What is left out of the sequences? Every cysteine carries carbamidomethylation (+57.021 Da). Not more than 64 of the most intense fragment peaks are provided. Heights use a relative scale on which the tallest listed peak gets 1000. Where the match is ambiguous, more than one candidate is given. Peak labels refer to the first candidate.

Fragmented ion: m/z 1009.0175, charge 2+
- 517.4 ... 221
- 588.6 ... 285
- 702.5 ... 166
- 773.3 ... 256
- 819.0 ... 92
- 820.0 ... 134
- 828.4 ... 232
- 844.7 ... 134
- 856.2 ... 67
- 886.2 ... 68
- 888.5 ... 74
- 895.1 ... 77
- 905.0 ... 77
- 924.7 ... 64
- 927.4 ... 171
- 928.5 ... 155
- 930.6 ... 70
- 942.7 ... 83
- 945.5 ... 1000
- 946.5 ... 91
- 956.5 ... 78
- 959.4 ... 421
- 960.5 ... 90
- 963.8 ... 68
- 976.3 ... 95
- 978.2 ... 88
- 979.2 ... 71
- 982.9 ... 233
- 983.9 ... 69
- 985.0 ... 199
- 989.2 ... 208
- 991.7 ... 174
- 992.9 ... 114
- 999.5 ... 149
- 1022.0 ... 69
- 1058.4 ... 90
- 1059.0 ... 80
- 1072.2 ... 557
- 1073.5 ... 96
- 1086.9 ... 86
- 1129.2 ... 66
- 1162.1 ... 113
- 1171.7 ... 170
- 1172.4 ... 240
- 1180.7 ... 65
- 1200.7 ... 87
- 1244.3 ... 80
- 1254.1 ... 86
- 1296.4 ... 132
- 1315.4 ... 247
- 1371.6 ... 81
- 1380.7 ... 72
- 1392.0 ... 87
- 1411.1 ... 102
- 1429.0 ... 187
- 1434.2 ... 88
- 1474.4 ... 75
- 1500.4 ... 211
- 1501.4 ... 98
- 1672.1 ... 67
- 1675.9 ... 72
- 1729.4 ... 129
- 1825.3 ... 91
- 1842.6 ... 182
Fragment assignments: y4 517.4; y6 702.5; y7 773.3; b8-H2O or y16^2 828.4; y8 888.5; y9-H2O 927.4; y9 945.5; y9 isotope 946.5; b9 959.4; b9 isotope 960.5; y10 1058.4; b10 1072.2; y11 1171.7; b13 1315.4; y13 1371.6; b15 1500.4; b15 isotope 1501.4; b18 1842.6
Match: [Formyl]-SVFNIGSLLLGDANADNLR, probability 85%
Modified residues: formylation on the N-terminus | Chemical formula: C87H141N25O30 | Monoisotopic mass: 2016.0276 Da | Mass error: -3.6 ppm | Intensity explained: 46% | Bond coverage: 9 of 18 | Precursor neutral mass: 2016.020 Da

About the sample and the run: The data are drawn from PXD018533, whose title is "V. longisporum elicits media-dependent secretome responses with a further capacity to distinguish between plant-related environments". The sample under study is from Verticillium longisporum. The sample: strain: Vl43; material: culture supernatant (exoproteome); medium: simulated xylem medium; time: 4 days in test medium after 4 days pre-culture. Protein cleavage by trypsin. Instrument used: LTQ Orbitrap Velos. Fragmentation used: CID. Low-resolution MS/MS; allow 0.5 m/z on fragment masses.